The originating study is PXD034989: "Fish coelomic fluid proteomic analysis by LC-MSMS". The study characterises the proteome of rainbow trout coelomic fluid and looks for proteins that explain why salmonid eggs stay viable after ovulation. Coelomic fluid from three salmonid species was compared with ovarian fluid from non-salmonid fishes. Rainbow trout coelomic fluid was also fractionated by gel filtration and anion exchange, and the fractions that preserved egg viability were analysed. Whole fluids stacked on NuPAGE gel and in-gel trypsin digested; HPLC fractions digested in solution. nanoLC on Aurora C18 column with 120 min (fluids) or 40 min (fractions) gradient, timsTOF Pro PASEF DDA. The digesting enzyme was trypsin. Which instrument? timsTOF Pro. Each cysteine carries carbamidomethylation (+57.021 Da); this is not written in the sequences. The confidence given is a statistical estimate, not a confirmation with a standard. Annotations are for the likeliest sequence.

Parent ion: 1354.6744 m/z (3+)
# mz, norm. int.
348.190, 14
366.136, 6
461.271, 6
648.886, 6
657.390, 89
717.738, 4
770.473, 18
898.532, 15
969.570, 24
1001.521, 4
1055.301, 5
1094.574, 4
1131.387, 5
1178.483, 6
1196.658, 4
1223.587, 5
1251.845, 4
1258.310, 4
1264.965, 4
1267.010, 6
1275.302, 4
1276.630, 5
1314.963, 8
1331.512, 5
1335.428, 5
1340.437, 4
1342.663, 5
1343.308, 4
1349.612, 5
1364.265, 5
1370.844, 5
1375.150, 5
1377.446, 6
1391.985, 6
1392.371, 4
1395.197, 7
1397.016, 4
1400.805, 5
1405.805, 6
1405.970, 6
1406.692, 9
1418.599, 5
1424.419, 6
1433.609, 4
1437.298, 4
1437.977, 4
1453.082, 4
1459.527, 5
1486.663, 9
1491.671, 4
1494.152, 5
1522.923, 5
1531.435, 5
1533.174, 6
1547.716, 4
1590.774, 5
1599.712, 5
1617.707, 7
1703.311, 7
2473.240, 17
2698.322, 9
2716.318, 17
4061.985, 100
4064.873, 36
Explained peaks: [(348.19, "y3+"), (461.27, "y4+"), (657.39, "y6+"), (770.47, "y7+"), (898.53, "y8+"), (969.57, "y9+"), (2473.24, "y24+"), (2716.32, "y26+"), (2698.32, "y26-H2O+"), (4061.99, "p+")]
Peptide candidates:
  YIVPEGTLCEIAGWGETQGTSTDDSVLNVAQIPVLSNK, 60%